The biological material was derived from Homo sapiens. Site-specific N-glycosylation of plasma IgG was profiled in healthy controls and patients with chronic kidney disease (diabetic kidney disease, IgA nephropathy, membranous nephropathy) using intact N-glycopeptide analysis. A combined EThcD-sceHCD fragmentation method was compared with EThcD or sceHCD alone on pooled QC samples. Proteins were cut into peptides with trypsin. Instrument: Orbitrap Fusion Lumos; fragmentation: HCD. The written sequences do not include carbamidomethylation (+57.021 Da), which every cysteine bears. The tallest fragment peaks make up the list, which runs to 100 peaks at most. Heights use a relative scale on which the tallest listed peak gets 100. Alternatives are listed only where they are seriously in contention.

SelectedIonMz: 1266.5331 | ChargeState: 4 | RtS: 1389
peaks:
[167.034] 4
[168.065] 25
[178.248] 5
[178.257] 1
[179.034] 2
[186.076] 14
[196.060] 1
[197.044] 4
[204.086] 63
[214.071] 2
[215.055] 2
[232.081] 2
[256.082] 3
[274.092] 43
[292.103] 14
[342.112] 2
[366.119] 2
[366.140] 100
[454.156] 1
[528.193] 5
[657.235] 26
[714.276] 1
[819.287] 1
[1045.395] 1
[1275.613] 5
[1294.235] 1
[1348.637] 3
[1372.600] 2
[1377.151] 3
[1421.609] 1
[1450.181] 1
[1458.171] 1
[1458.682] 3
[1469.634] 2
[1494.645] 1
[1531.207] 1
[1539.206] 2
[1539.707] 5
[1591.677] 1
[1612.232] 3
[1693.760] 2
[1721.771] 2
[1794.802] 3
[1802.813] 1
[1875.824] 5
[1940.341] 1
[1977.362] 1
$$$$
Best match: none found